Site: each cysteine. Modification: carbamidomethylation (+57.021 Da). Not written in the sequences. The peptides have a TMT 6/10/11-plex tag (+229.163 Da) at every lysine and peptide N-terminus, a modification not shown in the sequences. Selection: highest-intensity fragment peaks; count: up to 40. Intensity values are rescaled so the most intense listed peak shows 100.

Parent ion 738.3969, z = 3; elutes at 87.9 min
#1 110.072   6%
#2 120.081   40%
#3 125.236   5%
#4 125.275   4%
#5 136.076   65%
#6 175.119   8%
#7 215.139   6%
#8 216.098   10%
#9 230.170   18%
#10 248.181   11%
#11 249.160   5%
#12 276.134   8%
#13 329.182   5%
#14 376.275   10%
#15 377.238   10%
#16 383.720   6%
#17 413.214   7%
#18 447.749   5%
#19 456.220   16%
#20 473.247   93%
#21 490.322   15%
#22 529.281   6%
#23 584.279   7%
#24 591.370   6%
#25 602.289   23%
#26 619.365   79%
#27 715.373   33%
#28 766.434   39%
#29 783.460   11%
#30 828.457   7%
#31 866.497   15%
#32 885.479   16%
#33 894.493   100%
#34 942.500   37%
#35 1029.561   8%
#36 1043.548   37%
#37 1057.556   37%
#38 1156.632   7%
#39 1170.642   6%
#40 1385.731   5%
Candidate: FLEFQYLTGGLLEPGSGR, 0.99
Mods: only the fixed ones
Chemical formula: C100[13C]4H158N23[15N]O29
Calculated mass: 2212.1731 Da
Error: -1.9 ppm
Intensity explained: 91%
Cleavages seen: 14 of 17
Observed mass: 2212.169 Da
Fragment matches:
175.119,y1
473.247,y5
602.289,y6
715.373,y7
828.457,y8
885.479,y9
942.500,y10
1043.548,y11
1156.632,y12
377.238,b1
490.322,b2
619.365,b3
766.434,b4
894.493,b5
1057.556,b6
1170.642,b7
1385.731,b10
456.220,y5-NH3
584.279,y6-H2O
591.370,a3
866.497,a5
1029.561,a6
215.139,int LT
216.098,int TGG
276.134,int FQ
329.182,int LTGG
120.081,imm(F)
136.076,imm(Y)
230.170,whole tag

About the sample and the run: Sample origin: Gadus morhua. Juvenile male Atlantic cod were injected with the Ppar agonists WY-14,643 or GW501516 at low and high dose, or with solvent control. Liver proteomics with TMT 10-plex labelling was used to study effects on lipid metabolism. Liver lysed in urea, trypsin digested, TMT 10-plex labelled, high-pH reversed-phase fractionated into 8 fractions, 2-hour nano-LC gradient, Q Exactive HF. Digestion protease: trypsin. Fragmentation mode: HCD.